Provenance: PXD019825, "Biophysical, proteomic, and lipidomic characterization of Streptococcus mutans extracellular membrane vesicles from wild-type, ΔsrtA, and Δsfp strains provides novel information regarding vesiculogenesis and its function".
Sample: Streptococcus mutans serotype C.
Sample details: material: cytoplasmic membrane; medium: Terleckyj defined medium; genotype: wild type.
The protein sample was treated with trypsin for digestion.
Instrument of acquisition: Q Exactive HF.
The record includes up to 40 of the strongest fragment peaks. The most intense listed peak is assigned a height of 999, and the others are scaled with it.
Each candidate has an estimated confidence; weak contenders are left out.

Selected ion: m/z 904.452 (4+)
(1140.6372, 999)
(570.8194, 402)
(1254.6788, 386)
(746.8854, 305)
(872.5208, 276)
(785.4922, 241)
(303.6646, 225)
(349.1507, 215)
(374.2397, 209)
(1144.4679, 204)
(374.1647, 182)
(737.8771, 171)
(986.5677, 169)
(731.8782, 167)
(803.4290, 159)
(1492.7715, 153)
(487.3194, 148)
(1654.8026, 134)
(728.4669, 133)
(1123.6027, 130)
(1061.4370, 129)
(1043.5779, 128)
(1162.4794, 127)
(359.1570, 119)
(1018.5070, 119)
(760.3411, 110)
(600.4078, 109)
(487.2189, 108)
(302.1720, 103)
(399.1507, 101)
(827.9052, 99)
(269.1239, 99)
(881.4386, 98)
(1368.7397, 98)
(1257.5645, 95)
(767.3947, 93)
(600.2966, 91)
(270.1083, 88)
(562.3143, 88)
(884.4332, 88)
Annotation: 374.2397 (y3 +NIK), 487.3194 (y4 +I), 600.4078 (y5 +L), 728.4669 (y7 +GA), 785.4922 (y8 +G), 872.5208 (y9 +S), 986.5677 (y10 +N), 1043.5779 (y11 +G), 1140.6372 (y12 +P), 570.8194 (y12²⁺), 1254.6788 (y13 +N), 1492.7715 (y30²⁺), 302.1720 (b3 +TVT), 760.3411 (b7), 1061.4370 (b10 +N(+0.98)GE), 1162.4794 (b11 +T), 1123.6027 (y12-NH3), 562.3143 (y12-NH3²⁺), 1144.4679 (b11-H2O), 1257.5645 (b12-H2O), 269.1239 (int(NPG)), 359.1570 (int(TDAA)), 374.1647 (int(STNA))
Candidate: TVTSQNEN(+0.98)GETISTNAIQTDAAINPGNSGGALINIK (prob. 80%)